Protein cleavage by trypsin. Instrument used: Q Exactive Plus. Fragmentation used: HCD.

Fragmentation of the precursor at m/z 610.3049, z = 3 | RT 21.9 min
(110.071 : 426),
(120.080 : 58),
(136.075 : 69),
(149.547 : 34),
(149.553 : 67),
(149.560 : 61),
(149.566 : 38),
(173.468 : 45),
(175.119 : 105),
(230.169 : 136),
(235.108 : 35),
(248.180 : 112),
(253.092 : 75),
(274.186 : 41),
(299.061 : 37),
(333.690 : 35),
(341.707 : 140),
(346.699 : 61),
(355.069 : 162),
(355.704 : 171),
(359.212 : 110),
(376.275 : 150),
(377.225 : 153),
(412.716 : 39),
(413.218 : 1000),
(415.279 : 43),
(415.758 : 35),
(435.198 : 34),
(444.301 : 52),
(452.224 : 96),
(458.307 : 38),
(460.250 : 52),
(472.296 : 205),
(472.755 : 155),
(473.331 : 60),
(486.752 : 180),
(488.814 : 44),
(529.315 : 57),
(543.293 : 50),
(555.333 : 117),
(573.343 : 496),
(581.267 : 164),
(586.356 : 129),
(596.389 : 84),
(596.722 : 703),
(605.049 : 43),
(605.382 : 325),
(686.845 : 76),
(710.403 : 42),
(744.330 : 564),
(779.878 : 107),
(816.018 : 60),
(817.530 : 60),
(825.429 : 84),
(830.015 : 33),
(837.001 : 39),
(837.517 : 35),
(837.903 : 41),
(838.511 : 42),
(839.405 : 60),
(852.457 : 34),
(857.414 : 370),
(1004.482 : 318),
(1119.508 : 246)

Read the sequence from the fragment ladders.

A neutral mass of 1827.893 Da follows from the precursor at m/z 610.3049 with charge 3+.

y ladder, starting at 19.018 for water plus a proton, read from the C-terminus:
y1 175.119: +156.101 = R
y3 452.224: +277.105 = a gap that could be N + Y
y4 581.267: +129.043 = E
y5 744.330: +163.063 = Y
y6 857.414: +113.084 = L/I
y7 1004.482: +147.068 = F
y8 1119.508: +115.026 = D
From: last y ion; to: whole peptide (MH+); difference: 709.39 = unidentified residues

Take a proton (1.007) as the start and read the b series from the N-terminus:
b1 359.212: +358.205 = E with the terminal +229.16
b2 472.296: +113.084 = L/I
b3 573.343: +101.047 = T
b4 710.403: +137.060 = H
b5 825.429: +115.026 = D

That gives (tmt)-ELTHDFLYE<277.105>R; these steps do not settle the rest. Any L could be I.

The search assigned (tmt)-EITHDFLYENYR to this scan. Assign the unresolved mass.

Gap 277.105 -> NY (277.106)
The whole peptide comes to 1827.899 Da, against 1827.893 measured.

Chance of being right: 99%
Ion assignments:
- b5++, 413.218
- y5+, 744.330
- b3+, 573.343
- Imm-H, 110.071
- y6+, 857.414
- y7+, 1004.482
- y8+, 1119.508
- b2+, 472.296
- b6++, 486.752
- b4++, 355.704
- y4+, 581.267
- tag ion, 230.169
- b3-H2O+, 555.333
- b1+, 359.212
- y1+, 175.119
- y3+, 452.224
- b5+, 825.429
- int. HD, 253.092
- Imm-Y, 136.075
- b4-H2O++, 346.699
- y6-H2O+, 839.405
- Imm-F, 120.080
- a2+, 444.301
- b7++, 543.293
- b4+, 710.403
- y3-NH3+, 435.198